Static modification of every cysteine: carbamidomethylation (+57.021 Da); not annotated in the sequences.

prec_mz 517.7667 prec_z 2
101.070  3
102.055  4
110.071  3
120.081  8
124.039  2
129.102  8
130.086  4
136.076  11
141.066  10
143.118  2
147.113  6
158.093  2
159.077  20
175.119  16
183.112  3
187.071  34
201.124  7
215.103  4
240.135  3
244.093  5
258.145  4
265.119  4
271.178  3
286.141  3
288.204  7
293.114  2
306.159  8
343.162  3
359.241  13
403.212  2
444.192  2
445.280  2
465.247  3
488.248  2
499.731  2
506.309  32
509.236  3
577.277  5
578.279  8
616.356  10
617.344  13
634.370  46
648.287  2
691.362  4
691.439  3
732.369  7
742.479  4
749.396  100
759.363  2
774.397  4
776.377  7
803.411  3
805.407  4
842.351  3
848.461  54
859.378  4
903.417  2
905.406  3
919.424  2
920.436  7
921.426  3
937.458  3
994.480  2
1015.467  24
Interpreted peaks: 175.119 (y1 +R) | 288.204 (y2 +L) | 359.241 (y3 +A) | 506.309 (y4 +F) | 634.370 (y5 +Q) | 749.396 (y6 +D) | 848.461 (y7 +V) | 187.071 (b2 +GE) | 286.141 (b3 +V) | 158.093 (y1-NH3) | 271.178 (y2-NH3) | 617.344 (y5-NH3) | 732.369 (y6-NH3) | 159.077 (a2) | 258.145 (a3) | 215.103 (internal VD) | 244.093 (internal DQ) | 343.162 (internal VDQ) | 101.070 (Q immonium) | 102.055 (E immonium) | 120.081 (F immonium)
Top hit: GEVDQFALR - very high
PTMs: none
Chemical formula: C45H71N13O15
Share of listed intensity explained: 65%
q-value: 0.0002
Protein match: Thiolase N-terminal domain-containing protein (g.26130, A0A1B6GZ17)
Residues: 179-187
Order taken from the database: G1-E2

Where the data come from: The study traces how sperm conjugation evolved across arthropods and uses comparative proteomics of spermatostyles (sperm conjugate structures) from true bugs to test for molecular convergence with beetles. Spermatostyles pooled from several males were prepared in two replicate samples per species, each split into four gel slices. Recorded for this sample: organism: Cuerna striata; material: spermatostyles (pooled from several males); extract: SDS-PAGE gel slice, in-gel tryptic digest; fraction: gel slice 3. The proteins were cleaved with trypsin. Measured on Orbitrap Fusion Lumos.